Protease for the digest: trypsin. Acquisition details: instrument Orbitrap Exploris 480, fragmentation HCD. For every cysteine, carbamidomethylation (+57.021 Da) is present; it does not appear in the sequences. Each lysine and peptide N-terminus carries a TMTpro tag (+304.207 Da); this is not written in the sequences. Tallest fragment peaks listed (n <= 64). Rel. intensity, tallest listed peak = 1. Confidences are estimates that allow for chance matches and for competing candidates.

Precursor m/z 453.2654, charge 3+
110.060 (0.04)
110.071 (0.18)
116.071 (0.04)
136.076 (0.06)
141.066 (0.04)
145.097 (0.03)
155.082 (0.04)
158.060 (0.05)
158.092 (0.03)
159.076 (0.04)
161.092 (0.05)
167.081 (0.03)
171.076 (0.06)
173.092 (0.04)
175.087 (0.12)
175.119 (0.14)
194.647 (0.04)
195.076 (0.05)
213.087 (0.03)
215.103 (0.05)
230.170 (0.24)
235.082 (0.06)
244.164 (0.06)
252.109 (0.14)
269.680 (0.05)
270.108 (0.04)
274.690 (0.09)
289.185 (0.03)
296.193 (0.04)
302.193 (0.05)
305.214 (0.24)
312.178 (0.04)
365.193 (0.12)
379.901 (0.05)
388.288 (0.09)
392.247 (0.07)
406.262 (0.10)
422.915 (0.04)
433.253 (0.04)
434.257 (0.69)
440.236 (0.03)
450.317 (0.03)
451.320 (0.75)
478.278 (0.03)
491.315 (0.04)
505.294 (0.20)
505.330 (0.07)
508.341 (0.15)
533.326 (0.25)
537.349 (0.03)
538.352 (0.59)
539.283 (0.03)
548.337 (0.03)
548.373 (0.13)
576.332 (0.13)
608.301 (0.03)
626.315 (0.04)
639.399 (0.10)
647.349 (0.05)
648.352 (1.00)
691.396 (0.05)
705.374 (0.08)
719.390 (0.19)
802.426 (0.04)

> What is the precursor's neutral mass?
With 1.00728 as the proton mass, (m/z − 1.00728) × 3 = 1356.774 Da.

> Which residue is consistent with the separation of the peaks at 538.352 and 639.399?
The difference is 101.047, which corresponds to threonine (T), residue mass 101.048.

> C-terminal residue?
K, that is, lysine.

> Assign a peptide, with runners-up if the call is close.
EVDATSK - probable, 95%

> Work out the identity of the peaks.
[(648.352, "b3"), (451.320, "y1"), (434.257, "b1"), (538.352, "y2"), (533.326, "b2"), (305.214, "intact tag"), (719.390, "b4"), (406.262, "a1"), (639.399, "y3"), (505.330, "a2"), (691.396, "a4"), (269.680, "y2++"), (215.103, "int VD"), (155.082, "int AT-H2O"), (802.426, "b5-H2O"), (173.092, "int AT"), (145.097, "int AT-CO")]

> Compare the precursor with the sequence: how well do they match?
Calculation gives m/z 453.2655, hence an error of -0.2 ppm.